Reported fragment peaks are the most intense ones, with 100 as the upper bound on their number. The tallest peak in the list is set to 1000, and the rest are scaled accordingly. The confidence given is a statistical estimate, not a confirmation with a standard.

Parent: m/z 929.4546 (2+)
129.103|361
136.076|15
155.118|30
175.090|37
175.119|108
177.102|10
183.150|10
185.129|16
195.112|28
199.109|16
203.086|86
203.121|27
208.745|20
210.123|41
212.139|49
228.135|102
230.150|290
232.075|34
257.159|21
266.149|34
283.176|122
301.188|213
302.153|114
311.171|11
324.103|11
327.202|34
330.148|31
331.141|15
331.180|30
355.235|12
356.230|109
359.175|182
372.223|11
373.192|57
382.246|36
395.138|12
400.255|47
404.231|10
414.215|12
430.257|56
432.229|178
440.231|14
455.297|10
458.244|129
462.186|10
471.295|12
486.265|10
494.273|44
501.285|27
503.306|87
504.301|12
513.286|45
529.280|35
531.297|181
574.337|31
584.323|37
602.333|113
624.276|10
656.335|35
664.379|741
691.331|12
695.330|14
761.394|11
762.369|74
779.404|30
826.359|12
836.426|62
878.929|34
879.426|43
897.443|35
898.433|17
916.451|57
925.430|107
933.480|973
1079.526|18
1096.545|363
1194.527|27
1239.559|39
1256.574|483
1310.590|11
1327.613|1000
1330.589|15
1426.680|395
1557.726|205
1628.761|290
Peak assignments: {"y1": 175.12, "y4": 494.27, "y6": 664.38, "y7": 779.40, "y8": 836.43, "y9": 933.48, "y10": 1096.55, "y11": 1256.57, "y12": 1327.61, "y13": 1426.68, "y14": 1557.73, "y15": 1628.76, "y16²⁺": 878.93, "b2": 230.15, "b3": 301.19, "b4": 432.23, "b5": 531.30, "b6": 602.33, "b7": 762.37, "b8": 925.43, "b11": 1194.53, "y2-NH3": 257.16, "y9-NH3": 916.45, "y10-NH3": 1079.53, "y11-NH3": 1239.56, "y12-NH3": 1310.59, "b2-H2O": 212.14, "b3-H2O": 283.18, "b4-H2O": 414.22, "b5-H2O": 513.29, "b6-H2O": 584.32, "a4": 404.23, "a5": 503.31, "a6": 574.34, "internal AM-CO": 175.09, "internal AM": 203.09, "internal GLG": 228.14, "internal AC[Carbamidomethyl]": 232.08, "internal AMV": 302.15, "internal C[Carbamidomethyl]Y": 324.10, "internal VAC[Carbamidomethyl]": 331.14, "internal KAM": 331.18, "internal AMVA": 373.19, "internal AC[Carbamidomethyl]Y": 395.14, "internal MVAC[Carbamidomethyl]": 462.19, "Y immonium": 136.08, "y16²⁺ isotope": 879.43}
Possible sequences:
- TKAMVAC[Carbamidomethyl]YPGN[Deamidated]GLGYVR - 99%
Modified residues: carbamidomethylation on C7 and deamidation on N11
Formula: C81H128N22O24S2
Monoisotopic mass: 1856.8913 Da
Protein: Prolyl hydroxylase EGLN2 (EGLN2, Q96KS0)
Location: 280-296
Species: Homo sapiens
Order taken from the database: G12-L13, G14-V16

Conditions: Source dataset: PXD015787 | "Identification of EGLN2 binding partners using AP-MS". Sample species: Homo sapiens. The sample: material: cell lysate GST pull-down; extract: GST affinity purification, tryptic peptides. Digestion was done with trypsin. Mass spectrometer: Q Exactive. Fragmentation method: HCD.